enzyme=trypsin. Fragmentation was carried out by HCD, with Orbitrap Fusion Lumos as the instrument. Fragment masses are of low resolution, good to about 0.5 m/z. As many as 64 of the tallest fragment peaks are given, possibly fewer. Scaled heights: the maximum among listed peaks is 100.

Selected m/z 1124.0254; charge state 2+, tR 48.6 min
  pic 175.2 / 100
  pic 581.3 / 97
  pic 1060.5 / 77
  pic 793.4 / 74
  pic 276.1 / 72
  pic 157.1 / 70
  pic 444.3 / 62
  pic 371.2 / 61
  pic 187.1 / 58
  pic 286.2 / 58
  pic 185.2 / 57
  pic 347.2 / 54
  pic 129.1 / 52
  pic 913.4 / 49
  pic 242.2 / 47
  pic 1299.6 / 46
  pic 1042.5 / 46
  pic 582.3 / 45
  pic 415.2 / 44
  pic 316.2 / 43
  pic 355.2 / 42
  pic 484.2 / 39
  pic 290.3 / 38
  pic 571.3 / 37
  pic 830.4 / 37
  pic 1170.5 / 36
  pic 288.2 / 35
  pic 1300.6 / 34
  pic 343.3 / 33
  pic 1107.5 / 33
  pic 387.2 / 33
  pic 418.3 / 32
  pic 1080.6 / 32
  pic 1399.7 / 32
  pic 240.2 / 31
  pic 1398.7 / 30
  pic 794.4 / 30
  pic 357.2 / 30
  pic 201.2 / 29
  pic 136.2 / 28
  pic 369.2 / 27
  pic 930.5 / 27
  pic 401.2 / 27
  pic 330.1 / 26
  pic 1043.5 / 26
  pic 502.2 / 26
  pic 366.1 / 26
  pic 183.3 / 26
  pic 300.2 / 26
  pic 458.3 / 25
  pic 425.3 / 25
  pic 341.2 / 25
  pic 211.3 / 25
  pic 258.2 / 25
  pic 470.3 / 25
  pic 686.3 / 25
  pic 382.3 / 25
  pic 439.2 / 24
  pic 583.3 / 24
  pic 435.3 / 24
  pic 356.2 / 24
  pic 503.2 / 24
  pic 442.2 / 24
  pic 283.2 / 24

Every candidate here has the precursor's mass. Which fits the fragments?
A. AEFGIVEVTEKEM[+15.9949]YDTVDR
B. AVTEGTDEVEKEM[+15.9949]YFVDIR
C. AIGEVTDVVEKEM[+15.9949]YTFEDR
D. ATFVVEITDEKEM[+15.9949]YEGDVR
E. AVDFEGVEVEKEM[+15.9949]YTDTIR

C: AIGEVTDVVEKEM[+15.9949]YTFEDR.

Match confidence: high
Matched peaks: Imm-Y at 136.2, a2 or y1-H2O at 157.1, y1 at 175.2, b2 at 185.2, b3 at 242.2, y2 at 290.3, b4 at 371.2, y3-H2O at 401.2, a5 at 442.2, b5 at 470.3, b6 at 571.3, b7 at 686.3, y6 at 830.4, b13-H2O at 1399.7